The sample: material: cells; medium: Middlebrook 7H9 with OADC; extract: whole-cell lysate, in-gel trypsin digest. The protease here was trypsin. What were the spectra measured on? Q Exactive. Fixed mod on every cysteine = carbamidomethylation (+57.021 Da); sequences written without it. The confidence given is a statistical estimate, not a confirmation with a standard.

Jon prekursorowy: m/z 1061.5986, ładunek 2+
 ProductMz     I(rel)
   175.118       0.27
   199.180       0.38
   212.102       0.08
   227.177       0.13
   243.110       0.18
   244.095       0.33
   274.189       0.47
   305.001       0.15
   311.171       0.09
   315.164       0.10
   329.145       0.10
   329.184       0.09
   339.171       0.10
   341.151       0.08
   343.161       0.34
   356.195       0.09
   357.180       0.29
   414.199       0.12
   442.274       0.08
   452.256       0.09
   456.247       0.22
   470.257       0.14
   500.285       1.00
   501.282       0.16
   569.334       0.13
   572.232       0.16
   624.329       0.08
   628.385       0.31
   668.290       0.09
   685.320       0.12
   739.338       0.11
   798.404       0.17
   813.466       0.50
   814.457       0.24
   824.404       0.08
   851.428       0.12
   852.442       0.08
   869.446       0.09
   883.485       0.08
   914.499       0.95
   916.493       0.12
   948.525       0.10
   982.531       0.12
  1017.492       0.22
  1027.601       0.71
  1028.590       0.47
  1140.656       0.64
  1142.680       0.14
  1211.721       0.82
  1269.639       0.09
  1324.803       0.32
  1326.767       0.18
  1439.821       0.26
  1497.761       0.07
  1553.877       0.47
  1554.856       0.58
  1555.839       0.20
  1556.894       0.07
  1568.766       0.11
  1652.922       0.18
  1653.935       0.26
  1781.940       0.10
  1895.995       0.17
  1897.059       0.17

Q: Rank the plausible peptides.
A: LIN(deam)GAVNDLALITGQKPEVR (prob. 95%)

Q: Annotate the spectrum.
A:
175.118	y1
199.180	a2
227.177	b2
244.095	internal N(deam)GA
274.189	y2
329.145	internal VND
343.161	internal NDL
357.180	internal IN(deam)GA
414.199	internal NDLA
452.256	b5-H2O
470.257	b5
500.285	y4
569.334	b6
628.385	y5
798.404	b8
813.466	y7
914.499	y8
916.493	b18-NH3++
948.525	y18++
982.531	b10
1027.601	y9
1140.656	y10
1211.721	y11
1324.803	y12
1439.821	y13
1553.877	y14
1652.922	y15
1653.935	y15 isotope
1895.995	y18

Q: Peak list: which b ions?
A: b2, b5, b6, b8 and b10.

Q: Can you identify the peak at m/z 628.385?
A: m/z 628.385, ion y5, the last 5 residues (KPEVR), charge 1+.